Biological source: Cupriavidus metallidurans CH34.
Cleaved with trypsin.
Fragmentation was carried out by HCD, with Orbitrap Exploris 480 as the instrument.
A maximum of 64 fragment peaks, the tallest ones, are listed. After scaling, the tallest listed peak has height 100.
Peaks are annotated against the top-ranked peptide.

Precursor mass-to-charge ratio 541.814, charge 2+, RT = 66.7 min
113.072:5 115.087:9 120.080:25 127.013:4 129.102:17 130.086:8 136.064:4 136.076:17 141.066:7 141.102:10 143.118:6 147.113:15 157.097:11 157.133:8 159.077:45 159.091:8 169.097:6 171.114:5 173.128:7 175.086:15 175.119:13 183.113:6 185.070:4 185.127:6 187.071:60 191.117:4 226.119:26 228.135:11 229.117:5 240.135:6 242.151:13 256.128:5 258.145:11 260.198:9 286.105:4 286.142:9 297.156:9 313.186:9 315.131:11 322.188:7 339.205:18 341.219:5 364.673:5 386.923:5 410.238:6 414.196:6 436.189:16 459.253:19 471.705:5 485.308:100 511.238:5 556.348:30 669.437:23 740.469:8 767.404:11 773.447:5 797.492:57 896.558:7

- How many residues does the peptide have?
  11 residues in total.

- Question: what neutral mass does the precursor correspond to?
  1081.613 Da [(m/z − 1.00728) × 2].

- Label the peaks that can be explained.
  147.113  y1 +K
260.198  y2 +L
485.308  y4 +PQ
556.348  y5 +A
669.437  y6 +L
740.469  y7 +A
797.492  y8 +G
896.558  y9 +V
187.071  b2 +DA
286.142  b3 +V
414.196  b5 +GA
129.102  y1-18
130.086  y1-17
159.077  a2
258.145  a3
141.102  internal AP-28
143.118  internal AV-28
157.097  internal VG
157.133  internal AL-28
169.097  internal AP
171.114  internal AV
185.127  internal AL
226.119  internal PQ
228.135  internal AVG
242.151  internal QL
297.156  internal APQ
313.186  internal GALA
339.205  internal PQL
341.219  internal VGAL
410.238  internal LAPQ

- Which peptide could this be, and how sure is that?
  DAVGALAPQLK (confidence 99%)

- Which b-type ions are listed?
  b2, b3 and b5.

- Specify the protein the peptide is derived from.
  Pyrroline-5-carboxylate reductase (proC, Q1LJ65), residues 79 to 89.

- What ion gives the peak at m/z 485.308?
  What appears at m/z 485.308 is y4, namely the last 4 residues (PQLK), charge 1+.

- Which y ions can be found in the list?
  y1, y2, y4, y5, y6, y7, y8 and y9.